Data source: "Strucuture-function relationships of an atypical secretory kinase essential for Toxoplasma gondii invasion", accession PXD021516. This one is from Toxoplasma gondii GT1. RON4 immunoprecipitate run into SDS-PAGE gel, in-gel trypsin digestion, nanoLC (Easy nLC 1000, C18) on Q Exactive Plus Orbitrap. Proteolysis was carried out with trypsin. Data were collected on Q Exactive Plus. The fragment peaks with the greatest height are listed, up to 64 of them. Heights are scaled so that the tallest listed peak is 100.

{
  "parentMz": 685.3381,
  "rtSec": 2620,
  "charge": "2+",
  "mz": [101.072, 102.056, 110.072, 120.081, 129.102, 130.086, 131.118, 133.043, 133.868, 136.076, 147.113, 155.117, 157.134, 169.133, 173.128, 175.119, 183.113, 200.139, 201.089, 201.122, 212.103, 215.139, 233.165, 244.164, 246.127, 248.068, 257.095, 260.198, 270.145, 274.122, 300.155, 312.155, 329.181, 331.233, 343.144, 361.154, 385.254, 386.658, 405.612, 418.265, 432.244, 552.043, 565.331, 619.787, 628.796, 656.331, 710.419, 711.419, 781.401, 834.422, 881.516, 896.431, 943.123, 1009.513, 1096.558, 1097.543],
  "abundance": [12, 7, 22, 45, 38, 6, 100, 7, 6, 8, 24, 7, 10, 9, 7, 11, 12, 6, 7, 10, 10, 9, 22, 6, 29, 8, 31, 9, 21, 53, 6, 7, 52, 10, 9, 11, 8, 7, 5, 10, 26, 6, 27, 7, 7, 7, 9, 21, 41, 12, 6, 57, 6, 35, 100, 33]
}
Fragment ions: 120.081 is immonium F | 129.102 is y1-H2O | 130.086 is y1-NH3 | 133.043 is immonium C(cam) | 147.113 is y1 | 173.128 is internal-SL-CO | 183.113 is internal-SL-H2O | 201.122 is internal-SL | 246.127 is a2 | 248.068 is internal-C(+57.02)S | 260.198 is y2 | 274.122 is b2 | 331.233 is y3 | 343.144 is b3-H2O | 361.154 is b3 | 418.265 is y4 | 565.331 is y5 | 619.787 is y11-H2O(2+) | 628.796 is y11(2+) | 781.401 is y7 | 896.431 is y8 | 1009.513 is y9 | 1096.558 is y10
Ranking:
1) LC(+57.02)SLDTDFSALK, probability 99%
Mods: carbamidomethylation on C2; Share of listed intensity explained: 52%; Organism: Toxoplasma gondii; Order not fixed by the main ion series: T6-D7